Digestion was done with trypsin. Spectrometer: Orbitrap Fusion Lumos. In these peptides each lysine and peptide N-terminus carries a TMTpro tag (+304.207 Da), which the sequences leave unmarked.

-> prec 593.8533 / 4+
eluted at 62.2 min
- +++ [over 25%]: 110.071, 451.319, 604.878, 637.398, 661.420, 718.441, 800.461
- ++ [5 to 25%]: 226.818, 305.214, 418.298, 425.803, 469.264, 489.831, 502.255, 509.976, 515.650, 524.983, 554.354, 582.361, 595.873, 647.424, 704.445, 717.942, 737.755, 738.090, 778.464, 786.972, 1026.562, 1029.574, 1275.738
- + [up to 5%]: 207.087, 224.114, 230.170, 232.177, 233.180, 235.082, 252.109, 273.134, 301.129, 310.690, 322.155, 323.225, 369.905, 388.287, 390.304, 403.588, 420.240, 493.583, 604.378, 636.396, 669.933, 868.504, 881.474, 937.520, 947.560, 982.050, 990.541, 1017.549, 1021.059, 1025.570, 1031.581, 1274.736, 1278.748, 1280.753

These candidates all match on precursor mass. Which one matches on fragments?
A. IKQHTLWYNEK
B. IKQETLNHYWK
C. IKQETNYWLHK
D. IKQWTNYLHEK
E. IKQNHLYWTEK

It's B: IKQETLNHYWK.

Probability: 99%
Peak assignments: Imm-H = 110.071, int. NH-28 = 224.114, int. NH = 252.109, int. HY-28 = 273.134, int. HY = 301.129, whole tag = 305.214, y2-17(2+) = 310.690, a1 = 390.304, b1 = 418.298, b2(2+) = 425.803, y1 = 451.319, y4(2+) = 469.264, b3(2+) = 489.831, b8(3+) = 524.983, b4(2+) = 554.354, b5-18(2+) = 595.873, b5(2+) = 604.878, y2 = 637.398, b6(2+) = 661.420, b7(2+) = 718.441, b8-17(2+) = 778.464, b8(2+) = 786.972, y3 = 800.461, b9(2+) = 868.504, y4 = 937.520